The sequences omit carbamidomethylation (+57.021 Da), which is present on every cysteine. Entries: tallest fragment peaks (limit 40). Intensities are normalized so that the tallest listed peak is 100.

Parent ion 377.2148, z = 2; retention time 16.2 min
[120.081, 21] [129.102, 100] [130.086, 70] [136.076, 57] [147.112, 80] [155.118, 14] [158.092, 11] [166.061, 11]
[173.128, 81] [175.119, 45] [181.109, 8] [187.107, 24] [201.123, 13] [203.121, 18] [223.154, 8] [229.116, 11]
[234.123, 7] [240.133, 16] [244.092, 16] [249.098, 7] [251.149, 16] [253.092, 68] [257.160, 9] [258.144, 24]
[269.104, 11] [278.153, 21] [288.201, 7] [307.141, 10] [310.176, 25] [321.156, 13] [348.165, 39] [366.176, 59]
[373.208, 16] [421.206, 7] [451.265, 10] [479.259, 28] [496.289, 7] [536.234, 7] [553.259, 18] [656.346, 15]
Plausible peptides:
1) GLDAHLK, doubtful, 35%
Neutral mass: 752.415 Da
Assignments:
* 129.102 = y1-H2O
* 130.086 = y1-NH3
* 147.112 = y1
* 258.144 = a3
* 451.265 = y4-NH3

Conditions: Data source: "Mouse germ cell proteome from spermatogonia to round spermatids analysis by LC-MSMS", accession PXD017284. Sample species: Mus musculus. Experimental condition: material: male germ cells; time: round spermatids; fraction: fraction 1. The peptides result from digestion with trypsin. The fragmentation method was HCD, and the measurements were made on Q Exactive HF.